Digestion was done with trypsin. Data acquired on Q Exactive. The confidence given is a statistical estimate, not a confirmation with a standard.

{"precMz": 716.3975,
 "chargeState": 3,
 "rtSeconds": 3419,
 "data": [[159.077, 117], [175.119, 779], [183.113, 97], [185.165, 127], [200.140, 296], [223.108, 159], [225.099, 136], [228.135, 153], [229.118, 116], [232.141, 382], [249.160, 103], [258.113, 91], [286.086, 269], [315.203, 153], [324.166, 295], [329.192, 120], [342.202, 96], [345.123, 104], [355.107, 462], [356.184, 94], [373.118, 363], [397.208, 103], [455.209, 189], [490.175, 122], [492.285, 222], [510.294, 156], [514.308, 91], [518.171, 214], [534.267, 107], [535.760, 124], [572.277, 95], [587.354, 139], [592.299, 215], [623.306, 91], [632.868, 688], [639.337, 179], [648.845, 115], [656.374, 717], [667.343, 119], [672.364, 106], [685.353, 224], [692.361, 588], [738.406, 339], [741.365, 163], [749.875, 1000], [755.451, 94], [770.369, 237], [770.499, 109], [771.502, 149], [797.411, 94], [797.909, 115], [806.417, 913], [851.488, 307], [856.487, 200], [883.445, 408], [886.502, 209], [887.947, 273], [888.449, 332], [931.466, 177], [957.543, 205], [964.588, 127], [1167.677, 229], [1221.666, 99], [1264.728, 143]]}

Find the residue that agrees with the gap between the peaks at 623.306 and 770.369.
Gap 147.063: phenylalanine (F), residue mass 147.068.

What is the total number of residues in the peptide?
The peptide has 20 residues.

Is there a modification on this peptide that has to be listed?
No.

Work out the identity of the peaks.
175.119  y1
225.099  b2
232.141  y2
324.166  b3
455.209  b4
510.294  internal PPTLT
623.306  b6
632.868  y12(2+)
656.374  y6
755.451  y7
770.369  b7
856.487  y8
883.445  b8
1167.677  y11
1264.728  y12

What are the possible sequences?
SHVMPAFIPPTLTVPVLDGR
ID confidence: confident, 98%